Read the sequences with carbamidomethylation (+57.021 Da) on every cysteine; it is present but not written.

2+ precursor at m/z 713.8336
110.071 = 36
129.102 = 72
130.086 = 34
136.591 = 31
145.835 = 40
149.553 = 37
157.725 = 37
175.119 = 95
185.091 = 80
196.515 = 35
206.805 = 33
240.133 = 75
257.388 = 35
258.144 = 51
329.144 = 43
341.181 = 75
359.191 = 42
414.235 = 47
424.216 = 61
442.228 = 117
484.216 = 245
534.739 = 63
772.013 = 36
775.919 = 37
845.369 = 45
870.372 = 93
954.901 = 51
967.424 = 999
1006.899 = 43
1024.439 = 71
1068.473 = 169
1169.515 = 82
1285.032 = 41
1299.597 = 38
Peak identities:
175.119,y1 +R
870.372,y7
967.424,y8 +P
484.216,y8 2+
1068.473,y9 +T
534.739,y9 2+
1169.515,y10 +T
258.144,b3 +GSL
359.191,b4 +T
240.133,b3-H2O
341.181,b4-H2O
442.228,b5-H2O
Likeliest peptide: GSLTTPGCYESVR, 0.90
Chemical formula: C59H95N17O22S
Monoisotopic mass: 1425.6558 Da
Error: -2.2 ppm
Matched intensity: 68%
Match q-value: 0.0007
Stretches of unproven order: G1-L3, G7-V12

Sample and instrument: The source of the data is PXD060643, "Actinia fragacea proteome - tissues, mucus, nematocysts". organism=Actinia fragacea. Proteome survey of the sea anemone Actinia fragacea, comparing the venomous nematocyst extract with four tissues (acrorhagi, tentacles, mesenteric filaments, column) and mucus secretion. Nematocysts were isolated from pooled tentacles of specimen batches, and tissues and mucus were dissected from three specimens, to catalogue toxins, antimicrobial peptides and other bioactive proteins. The proteins were cleaved with trypsin. MS instrument: Q Exactive HF.